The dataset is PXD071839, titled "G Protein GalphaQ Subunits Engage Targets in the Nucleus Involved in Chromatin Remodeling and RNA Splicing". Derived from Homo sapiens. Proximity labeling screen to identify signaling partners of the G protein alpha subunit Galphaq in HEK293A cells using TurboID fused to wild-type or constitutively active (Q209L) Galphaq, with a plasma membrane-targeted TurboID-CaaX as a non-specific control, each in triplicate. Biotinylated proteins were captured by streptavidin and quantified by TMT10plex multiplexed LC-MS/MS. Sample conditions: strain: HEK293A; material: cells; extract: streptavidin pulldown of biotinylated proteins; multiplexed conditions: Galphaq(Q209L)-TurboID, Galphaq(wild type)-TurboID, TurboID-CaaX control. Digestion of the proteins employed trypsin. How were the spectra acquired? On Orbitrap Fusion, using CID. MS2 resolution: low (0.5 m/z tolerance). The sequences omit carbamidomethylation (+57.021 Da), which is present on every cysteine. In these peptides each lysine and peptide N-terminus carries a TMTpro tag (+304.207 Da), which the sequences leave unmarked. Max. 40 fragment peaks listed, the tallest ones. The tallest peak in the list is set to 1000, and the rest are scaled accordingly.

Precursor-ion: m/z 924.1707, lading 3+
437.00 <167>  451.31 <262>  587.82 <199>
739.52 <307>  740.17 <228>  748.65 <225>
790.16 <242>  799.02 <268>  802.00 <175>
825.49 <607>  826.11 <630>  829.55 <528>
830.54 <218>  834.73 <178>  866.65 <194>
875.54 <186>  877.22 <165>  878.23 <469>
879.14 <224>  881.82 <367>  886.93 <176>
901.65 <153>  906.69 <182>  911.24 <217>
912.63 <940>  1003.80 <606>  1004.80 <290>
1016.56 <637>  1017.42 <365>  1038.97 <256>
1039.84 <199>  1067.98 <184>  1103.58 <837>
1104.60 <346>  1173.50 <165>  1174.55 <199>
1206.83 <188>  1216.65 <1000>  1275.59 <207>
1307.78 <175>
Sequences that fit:
1) LLAQVPGLVNSVTASPEASCLPSR [strong, 90%]
Modifications: only the fixed ones
Chemical formula: C114[13C]7H205N31[15N]2O38S
Precursor mass error: -4.2 ppm
Share of listed intensity explained: 46%
Backbone bonds with an ion: 6 of 23
Protein match: Centriolar satellite-associated tubulin polyglutamylase complex regulator 1 (CSTPP1, Q9H6J7)
Location: 274-297
Organism: Homo sapiens
Precursor neutral mass: 2769.490 Da
Matched peaks: 587.82 [y11++], 739.52 [b12-H2O++], 748.65 [b12++], 790.16 [b13-H2O++ or y7+], 799.02 [b13++], 825.49 [b14-H2O++], 829.55 [b5+], 830.54 [b5+ 13C], 834.73 [b14++], 878.23 [b15++], 1016.56 [y9+], 1017.42 [y9+ 13C], 1103.58 [y10+], 1104.60 [y10+ 13C], 1174.55 [y11+], 1206.83 [b21++], 1275.59 [y12+]